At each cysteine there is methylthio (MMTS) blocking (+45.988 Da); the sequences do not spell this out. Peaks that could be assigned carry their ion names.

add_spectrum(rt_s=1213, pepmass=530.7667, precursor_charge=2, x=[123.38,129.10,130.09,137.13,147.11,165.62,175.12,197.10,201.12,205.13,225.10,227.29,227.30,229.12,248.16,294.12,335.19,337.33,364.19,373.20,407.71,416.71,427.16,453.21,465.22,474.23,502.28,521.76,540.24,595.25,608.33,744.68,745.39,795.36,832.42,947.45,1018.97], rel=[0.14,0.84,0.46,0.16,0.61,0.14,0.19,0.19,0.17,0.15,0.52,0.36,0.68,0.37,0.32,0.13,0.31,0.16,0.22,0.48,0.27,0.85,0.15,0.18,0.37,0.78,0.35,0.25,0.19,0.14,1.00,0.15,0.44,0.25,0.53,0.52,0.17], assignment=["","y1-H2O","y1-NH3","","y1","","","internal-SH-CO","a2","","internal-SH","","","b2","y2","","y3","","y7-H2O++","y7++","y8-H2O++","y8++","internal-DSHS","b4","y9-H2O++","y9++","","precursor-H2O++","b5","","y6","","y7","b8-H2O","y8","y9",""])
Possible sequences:
  IDSHSSVSTK - 99%
Mods: none; Molecular formula: C43H73N13O18; Bond coverage: 8 of 9; Protein match: Mitochondrial outer membrane protein porin 4 (VDAC4, Q9FKM2); Location: 71-80; Protein's organism: Arabidopsis thaliana

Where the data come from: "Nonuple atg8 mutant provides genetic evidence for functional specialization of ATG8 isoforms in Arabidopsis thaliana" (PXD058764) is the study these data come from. Biological source: Arabidopsis thaliana. For digestion, trypsin was used. Peptides were fragmented with HCD and the spectra were recorded on Orbitrap Exploris 480.